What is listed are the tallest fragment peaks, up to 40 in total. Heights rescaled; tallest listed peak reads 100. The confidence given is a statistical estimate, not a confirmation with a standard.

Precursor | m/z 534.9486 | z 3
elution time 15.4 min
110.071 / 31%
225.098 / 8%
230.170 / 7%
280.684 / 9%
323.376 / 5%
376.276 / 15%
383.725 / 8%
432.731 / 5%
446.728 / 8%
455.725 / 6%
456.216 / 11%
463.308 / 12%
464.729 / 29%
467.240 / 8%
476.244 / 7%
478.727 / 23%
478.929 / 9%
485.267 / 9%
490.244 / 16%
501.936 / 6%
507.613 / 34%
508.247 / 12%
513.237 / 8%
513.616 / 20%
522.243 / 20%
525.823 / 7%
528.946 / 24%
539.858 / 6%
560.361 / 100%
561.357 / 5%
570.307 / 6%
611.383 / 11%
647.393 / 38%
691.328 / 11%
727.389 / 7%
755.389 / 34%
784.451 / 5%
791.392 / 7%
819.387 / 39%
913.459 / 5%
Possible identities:
#1 [+229.1629]-QM[+15.9949]EGQHSPSK[+229.1629] (confidence 99%)
Modifications: a TMT 6/10/11-plex tag on the N-terminus, oxidation on M2 and a TMT 6/10/11-plex tag on K10
Molecular formula: C61[13C]8H113N17[15N]2O22S
Mass error: +0.1 ppm
Share of listed intensity explained: 69%
Bond coverage: 7 of 9
Source protein: Calpastatin (CAST, A0ABI7WUM1)
Position in protein: 97-106
Taxon: Felis catus
Ions assigned: 560.361 (y3), 819.387 (b5), 647.393 (y4), 755.389 (b5-CH4SO), 110.071 (Imm-H), 528.946 (precursor-H2O^3), 478.727 (b6^2), 513.616 (precursor-CH4SO^3), 522.243 (b7^2), 376.276 (y1), 463.308 (y2), 691.328 (b4), 280.684 (y3^2), 485.267 (y7^2), 383.725 (y5-H2O^2), 225.098 (int HS), 513.237 (b7-H2O^2), 230.170 (intact tag), 791.392 (a5), 570.307 (b3-CH4SO), 784.451 (y5)

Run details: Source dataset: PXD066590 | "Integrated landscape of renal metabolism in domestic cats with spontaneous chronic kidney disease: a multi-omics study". The analysed material came from Felis catus. The sample: material: kidney medulla. Digestion protease: trypsin. Instrument used: Orbitrap Fusion Lumos.